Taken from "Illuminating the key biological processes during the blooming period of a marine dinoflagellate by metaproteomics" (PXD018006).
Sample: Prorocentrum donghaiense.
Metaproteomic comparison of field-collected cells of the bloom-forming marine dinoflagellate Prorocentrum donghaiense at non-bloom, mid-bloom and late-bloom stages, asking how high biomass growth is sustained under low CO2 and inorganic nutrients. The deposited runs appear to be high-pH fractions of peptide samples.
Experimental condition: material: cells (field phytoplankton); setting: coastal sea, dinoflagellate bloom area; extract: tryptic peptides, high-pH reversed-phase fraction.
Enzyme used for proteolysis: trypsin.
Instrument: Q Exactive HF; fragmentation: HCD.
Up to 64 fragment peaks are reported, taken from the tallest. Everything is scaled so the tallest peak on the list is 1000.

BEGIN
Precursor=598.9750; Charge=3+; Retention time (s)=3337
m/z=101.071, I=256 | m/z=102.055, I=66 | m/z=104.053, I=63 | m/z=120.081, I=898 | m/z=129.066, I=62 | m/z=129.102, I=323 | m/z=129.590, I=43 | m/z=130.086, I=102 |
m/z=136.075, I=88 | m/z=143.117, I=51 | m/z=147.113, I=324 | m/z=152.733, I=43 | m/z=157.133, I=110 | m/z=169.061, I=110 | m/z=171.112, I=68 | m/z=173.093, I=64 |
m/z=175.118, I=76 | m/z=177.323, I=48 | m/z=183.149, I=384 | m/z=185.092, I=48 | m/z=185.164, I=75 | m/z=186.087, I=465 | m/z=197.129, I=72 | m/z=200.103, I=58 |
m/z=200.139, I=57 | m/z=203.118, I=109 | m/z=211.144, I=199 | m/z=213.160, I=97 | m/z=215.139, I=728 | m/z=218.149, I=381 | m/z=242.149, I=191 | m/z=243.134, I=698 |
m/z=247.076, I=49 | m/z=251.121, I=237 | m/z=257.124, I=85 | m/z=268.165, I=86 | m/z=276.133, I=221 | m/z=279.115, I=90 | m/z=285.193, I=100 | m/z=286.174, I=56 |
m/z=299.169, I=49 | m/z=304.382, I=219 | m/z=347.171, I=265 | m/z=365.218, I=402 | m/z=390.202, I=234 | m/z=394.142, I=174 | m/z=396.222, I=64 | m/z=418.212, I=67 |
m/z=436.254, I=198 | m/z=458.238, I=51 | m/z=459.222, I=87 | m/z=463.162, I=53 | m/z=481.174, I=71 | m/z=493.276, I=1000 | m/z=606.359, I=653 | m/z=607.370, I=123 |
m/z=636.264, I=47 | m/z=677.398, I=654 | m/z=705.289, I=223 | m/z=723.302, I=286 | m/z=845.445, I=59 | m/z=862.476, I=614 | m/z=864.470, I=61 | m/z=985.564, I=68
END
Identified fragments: 147.113 is y1, 218.149 is y2, 365.218 is y3, 436.254 is y4, 493.276 is y5, 606.359 is y6, 677.398 is y7, 862.476 is y9, 243.134 is b2, 390.202 is b3, 636.264 is b5, 723.302 is b6, 129.102 is y1-H2O, 130.086 is y1-NH3, 200.139 is y2-H2O, 845.445 is y9-NH3, 705.289 is b6-H2O, 215.139 is a2, 129.066 is internal-GA, 143.117 is internal-IG-CO, 171.112 is internal-IG, 183.149 is internal-PI-CO, 185.092 is internal-SP, 186.087 is internal-GQ, 200.103 is internal-QA, 211.144 is internal-PI, 242.149 is internal-AIG, 247.076 is internal-MD, 251.121 is internal-FM-CO, 257.124 is internal-GQA, 268.165 is internal-PIG, 276.133 is internal-GAF, 279.115 is internal-FM, 299.169 is internal-IGQ, 347.171 is internal-GAFA, 394.142 is internal-FMD, 396.222 is internal-PIGQ, 481.174 is internal-FMDS, 101.071 is Imm-Q, 102.055 is Imm-E, 104.053 is Imm-M, 120.081 is Imm-F
Plausible peptides:
#1 LEFMDSPIGQAIGAFAK: confident
Share of listed intensity explained: 86%
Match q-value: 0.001
Neutral mass: 1793.903 Da